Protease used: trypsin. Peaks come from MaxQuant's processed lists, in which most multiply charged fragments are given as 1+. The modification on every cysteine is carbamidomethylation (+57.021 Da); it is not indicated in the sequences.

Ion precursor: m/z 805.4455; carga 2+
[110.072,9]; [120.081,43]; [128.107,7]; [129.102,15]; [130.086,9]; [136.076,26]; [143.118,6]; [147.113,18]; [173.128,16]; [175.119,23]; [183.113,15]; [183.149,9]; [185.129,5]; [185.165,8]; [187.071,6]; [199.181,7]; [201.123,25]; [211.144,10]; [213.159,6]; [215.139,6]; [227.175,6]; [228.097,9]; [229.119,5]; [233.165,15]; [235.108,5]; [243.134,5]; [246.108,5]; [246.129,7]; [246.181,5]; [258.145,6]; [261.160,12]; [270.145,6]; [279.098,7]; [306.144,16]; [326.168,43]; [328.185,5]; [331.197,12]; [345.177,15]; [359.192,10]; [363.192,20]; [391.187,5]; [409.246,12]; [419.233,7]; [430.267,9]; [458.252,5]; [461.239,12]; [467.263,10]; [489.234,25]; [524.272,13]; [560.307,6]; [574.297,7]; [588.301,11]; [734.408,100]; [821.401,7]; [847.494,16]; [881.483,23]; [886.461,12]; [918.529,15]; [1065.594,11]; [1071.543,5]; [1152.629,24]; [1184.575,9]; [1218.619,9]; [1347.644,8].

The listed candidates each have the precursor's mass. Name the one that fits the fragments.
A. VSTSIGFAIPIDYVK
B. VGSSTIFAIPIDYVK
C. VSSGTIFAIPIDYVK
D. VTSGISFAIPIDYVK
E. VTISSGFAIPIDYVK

The peptide is VTSGISFAIPIDYVK (D). The b and y ion matches total 8 for A, 8 for B, 8 for C, 11 for D and 9 for E.

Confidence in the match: secure
Assignments: 120.081 [Imm-F], 129.102 [y1-H2O], 130.086 [y1-NH3], 136.076 [Imm-Y], 147.113 [y1], 173.128 [a2], 183.113 [b2-H2O], 183.149 [IP-CO internal], 185.129 [AI internal], 201.123 [b2], 211.144 [IP internal], 228.097 [TSG-H2O internal], 229.119 [ID internal], 235.108 [SF internal], 246.108 [TSG internal], 246.181 [y2], 258.145 [SGI internal], 270.145 [b3-H2O], 279.098 [DY internal], 306.144 [SFA internal], 326.168 [PID internal], 345.177 [b4], 359.192 [TSGI internal], 409.246 [y3], 489.234 [PIDY internal], 524.272 [y4], 588.301 [PIDYV internal], 734.408 [y6], 847.494 [y7], 918.529 [y8], 1065.594 [y9], 1152.629 [y10]